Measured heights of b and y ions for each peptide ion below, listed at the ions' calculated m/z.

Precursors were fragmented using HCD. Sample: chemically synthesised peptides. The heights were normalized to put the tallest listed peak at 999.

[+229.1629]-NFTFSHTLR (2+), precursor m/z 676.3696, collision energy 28
175.119 = 999 "y1"
288.203 = 170 "y2"
344.213 = 589 "b1"
389.251 = 80 "y3"
482.248 = 240 "b6^2"
491.282 = 330 "b2"
526.310 = 80 "y4"
532.772 = 759 "b7^2"
589.314 = 320 "b8^2"
613.342 = 200 "y5"
739.398 = 200 "b4"
760.410 = 320 "y6"
826.430 = 300 "b5"
861.458 = 460 "y7"
963.489 = 200 "b6"
1008.526 = 470 "y8"
1064.536 = 190 "b7"
1177.620 = 400 "b8"

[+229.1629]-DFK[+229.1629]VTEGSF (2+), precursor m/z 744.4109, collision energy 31
166.086 = 50 "y1"
253.118 = 40 "y2"
310.140 = 20 "y3"
345.197 = 310 "b1"
474.800 = 280 "b4^2"
492.266 = 40 "b2"
525.323 = 360 "b5^2"
589.845 = 999 "b6^2"
618.355 = 490 "b7^2"
661.871 = 789 "b8^2"
849.523 = 100 "b3"
948.592 = 90 "b4"
996.556 = 110 "y7"
1049.640 = 40 "b5"
1143.625 = 330 "y8"
1178.682 = 40 "b6"
1235.704 = 20 "b7"

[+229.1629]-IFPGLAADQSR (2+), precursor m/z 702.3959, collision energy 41
175.119 = 400 "y1"
262.151 = 100 "y2"
343.254 = 989 "b1"
390.210 = 999 "y3"
457.738 = 20 "y9^2"
490.323 = 450 "b2"
505.237 = 70 "y4"
576.274 = 60 "y5"
587.375 = 10 "b3"
644.397 = 360 "b4"
647.311 = 100 "y6"
757.481 = 200 "b5"
760.395 = 60 "y7"
817.416 = 140 "y8"
828.518 = 110 "b6"
914.469 = 500 "y9"
1014.582 = 80 "b8"
1061.537 = 260 "y10"
1142.641 = 10 "b9"

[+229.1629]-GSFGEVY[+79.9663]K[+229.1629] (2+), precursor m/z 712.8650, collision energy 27
287.192 = 539 "b1"
374.224 = 609 "b2"
376.276 = 480 "y1"
521.292 = 879 "b3"
578.314 = 360 "b4"
619.305 = 529 "y2"
707.356 = 999 "b5"
718.374 = 919 "y3"
904.438 = 719 "y5"
1049.454 = 170 "b7"
1051.506 = 400 "y6"
1138.538 = 150 "y7"

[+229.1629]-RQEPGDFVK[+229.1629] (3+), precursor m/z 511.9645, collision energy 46
193.639 = 150 "b1^2"
257.669 = 80 "b2^2"
322.190 = 230 "b3^2"
370.716 = 40 "b4^2"
376.276 = 789 "y1"
386.271 = 250 "b1"
399.227 = 50 "b5^2"
456.740 = 999 "b6^2"
475.344 = 390 "y2"
514.330 = 40 "b2"
530.275 = 30 "b7^2"
622.413 = 210 "y3"
643.372 = 90 "b3"
737.440 = 40 "y4"
794.461 = 70 "y5"
797.447 = 40 "b5"
891.514 = 80 "y6"
912.474 = 340 "b6"
1059.542 = 30 "b7"

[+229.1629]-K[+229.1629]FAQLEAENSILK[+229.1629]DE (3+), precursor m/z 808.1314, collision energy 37
263.087 = 10 "y2"
294.218 = 90 "b1^2"
367.752 = 140 "b2^2"
403.270 = 310 "b3^2"
467.300 = 999 "b4^2"
523.842 = 450 "b5^2"
587.428 = 140 "b1"
588.363 = 849 "b6^2"
620.345 = 420 "y3"
623.882 = 410 "b7^2"
688.403 = 290 "b8^2"
733.429 = 490 "y4"
745.424 = 180 "b9^2"
788.940 = 100 "b10^2"
805.534 = 110 "b3"
809.430 = 90 "y12^2"
845.482 = 20 "b11^2"
846.513 = 170 "y5"
1046.676 = 60 "b5"
1047.588 = 130 "y7"
1175.719 = 80 "b6"
1246.756 = 30 "b7"
1247.668 = 80 "y9"
1375.799 = 30 "b8"
1489.795 = 30 "y11"